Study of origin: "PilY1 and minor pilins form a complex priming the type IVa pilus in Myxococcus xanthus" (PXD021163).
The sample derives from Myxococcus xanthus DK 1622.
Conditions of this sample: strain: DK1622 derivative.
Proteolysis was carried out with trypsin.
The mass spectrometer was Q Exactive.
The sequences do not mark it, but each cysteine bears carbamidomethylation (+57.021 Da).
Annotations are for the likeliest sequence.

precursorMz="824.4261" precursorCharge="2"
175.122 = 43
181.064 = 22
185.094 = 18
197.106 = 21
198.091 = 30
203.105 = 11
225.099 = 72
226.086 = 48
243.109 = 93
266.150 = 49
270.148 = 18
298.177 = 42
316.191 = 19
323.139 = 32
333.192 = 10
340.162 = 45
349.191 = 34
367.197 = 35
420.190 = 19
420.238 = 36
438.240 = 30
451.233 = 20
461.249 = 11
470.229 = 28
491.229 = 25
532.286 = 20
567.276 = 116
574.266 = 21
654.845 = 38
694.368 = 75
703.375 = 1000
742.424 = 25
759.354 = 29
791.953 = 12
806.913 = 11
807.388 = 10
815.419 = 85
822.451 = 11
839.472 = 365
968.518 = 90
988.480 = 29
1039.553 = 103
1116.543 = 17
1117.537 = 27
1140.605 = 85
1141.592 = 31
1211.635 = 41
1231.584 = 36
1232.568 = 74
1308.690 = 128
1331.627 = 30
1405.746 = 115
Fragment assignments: y1 = 175.122 | y3 = 333.192 | y4 = 461.249 | y5 = 532.286 | y7 = 742.424 | y8 = 839.472 | y8++ = 420.238 | y9 = 968.518 | y10 = 1039.553 | y11 = 1140.605 | y12 = 1211.635 | y13 = 1308.690 | y13++ = 654.845 | y14 = 1405.746 | y14++ = 703.375 | b2 = 243.109 | b3 = 340.162 | y8-NH3 = 822.451 | y14-H2O++ = 694.368 | b2-H2O = 225.099 | b2-NH3 = 226.086 | b3-NH3 = 323.139 | b4-NH3 = 420.190 | b5-NH3 = 491.229 | precursor-H2O++ = 815.419 | internal PPA = 266.150 | internal PPAT = 367.197 | internal PATAE = 470.229 | internal PPATAE = 567.276
Best hit: QNPPATAEPPLAQASR
How sure: high
Modifications: none | Formula: C70H114N22O24 | Calculated mass: 1646.8376 Da | Matched intensity: 83% | Protein's organism: Myxococcus xanthus | Measured neutral mass: 1646.838 Da